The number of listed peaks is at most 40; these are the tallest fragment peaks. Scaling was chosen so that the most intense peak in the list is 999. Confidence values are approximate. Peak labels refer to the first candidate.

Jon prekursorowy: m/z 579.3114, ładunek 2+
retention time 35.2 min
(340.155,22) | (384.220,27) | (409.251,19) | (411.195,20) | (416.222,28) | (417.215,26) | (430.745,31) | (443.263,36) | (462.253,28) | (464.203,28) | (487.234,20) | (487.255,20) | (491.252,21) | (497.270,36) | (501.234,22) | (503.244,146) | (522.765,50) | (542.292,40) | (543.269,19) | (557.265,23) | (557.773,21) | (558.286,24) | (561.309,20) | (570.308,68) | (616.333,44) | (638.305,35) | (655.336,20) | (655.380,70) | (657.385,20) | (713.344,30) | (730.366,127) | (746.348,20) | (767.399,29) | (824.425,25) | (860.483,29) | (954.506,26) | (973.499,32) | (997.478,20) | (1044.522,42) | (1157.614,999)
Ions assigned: 416.222 -> y4, 503.244 -> y5 +S, 616.333 -> y6 +I, 730.366 -> y7 +N, 973.499 -> y9 +DK, 487.255 -> y9²⁺, 1044.522 -> y10 +A, 522.765 -> y10²⁺, 542.292 -> b5, 655.380 -> b6 +I, 954.506 -> b9 +SPD, 713.344 -> y7-NH3, 570.308 -> precursor-H2O²⁺, 1157.614 -> precursor, 443.263 -> int(KNIS)
What it could be:
1. LADKNISPDGK | 0.99
PTMs: none; Error: -0.5 ppm; Explained intensity: 74%; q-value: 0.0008; Protein: Peptidase S9, prolyl oligopeptidase active site domain protein (Fjoh_0636, A5FM97)

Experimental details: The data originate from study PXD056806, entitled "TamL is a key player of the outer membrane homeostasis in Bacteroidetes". The sample material stems from Flavobacterium johnsoniae. Recorded for this sample: medium: CYE medium. The digest was prepared with trypsin. Mass spectrometer: timsTOF Pro.